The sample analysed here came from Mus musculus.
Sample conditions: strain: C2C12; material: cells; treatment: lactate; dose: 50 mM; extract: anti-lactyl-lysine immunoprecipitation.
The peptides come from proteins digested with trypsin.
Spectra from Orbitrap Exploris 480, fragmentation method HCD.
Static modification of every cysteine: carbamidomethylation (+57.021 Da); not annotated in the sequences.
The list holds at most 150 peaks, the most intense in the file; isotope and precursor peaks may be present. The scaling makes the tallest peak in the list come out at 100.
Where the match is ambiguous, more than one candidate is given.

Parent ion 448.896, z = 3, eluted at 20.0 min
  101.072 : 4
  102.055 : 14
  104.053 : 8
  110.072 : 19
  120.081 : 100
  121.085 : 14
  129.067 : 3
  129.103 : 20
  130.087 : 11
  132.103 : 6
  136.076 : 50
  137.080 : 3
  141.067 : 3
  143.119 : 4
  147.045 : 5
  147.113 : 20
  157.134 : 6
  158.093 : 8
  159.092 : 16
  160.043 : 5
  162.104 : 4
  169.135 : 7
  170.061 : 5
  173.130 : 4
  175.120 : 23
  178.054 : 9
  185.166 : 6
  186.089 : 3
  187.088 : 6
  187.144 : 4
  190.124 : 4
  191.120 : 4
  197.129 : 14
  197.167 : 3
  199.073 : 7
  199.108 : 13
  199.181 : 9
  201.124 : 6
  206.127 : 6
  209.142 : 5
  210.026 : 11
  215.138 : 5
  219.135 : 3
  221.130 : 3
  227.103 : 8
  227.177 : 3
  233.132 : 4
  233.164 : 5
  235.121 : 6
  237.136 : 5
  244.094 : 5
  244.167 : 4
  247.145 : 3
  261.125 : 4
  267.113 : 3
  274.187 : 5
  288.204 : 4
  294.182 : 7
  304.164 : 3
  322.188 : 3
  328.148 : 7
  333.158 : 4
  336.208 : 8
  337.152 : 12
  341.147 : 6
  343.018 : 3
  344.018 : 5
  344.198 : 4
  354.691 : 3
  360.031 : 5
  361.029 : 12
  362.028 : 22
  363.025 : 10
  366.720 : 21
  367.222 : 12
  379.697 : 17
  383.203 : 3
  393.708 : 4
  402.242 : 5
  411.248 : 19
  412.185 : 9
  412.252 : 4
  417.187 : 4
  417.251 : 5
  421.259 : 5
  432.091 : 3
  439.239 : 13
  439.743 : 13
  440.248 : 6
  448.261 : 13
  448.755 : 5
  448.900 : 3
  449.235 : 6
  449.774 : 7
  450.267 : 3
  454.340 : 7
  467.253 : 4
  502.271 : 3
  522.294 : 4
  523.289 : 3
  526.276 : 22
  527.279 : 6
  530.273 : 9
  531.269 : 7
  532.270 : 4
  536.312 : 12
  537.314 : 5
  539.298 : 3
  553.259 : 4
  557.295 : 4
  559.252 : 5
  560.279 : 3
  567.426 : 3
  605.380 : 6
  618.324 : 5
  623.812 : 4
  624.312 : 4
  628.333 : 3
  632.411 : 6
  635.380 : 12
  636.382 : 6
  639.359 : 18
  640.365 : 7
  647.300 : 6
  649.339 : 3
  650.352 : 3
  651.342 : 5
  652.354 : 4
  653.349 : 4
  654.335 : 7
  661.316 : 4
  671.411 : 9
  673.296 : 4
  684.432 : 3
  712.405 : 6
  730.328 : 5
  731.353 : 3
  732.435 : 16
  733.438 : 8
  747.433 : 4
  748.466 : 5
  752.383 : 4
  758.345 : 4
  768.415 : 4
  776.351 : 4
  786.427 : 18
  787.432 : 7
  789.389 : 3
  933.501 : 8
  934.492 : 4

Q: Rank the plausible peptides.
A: PENAFFLDHVR
ID confidence: 0.99
Alternatives: none in contention

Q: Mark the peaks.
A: {"120.081": "imm(F)", "175.120": "y1", "526.276": "y4", "110.072": "imm(H)", "411.248": "y3", "786.427": "y6", "639.359": "y5", "102.055": "imm(E)", "121.085": "imm(F) 13C", "199.108": "a2", "412.185": "b4", "227.103": "b2", "933.501": "y7", "158.093": "y1-NH3", "787.432": "y6 13C", "640.365": "y5 13C", "341.147": "b3", "527.279": "y4 13C", "206.127": "y3²⁺", "274.187": "y2", "559.252": "b5", "412.252": "y3 13C", "333.158": "internal NAF", "467.253": "y7²⁺", "768.415": "y6-H2O"}

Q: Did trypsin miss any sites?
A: No site was missed.

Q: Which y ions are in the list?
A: y1, y2, y3, y4, y5, y6 and y7.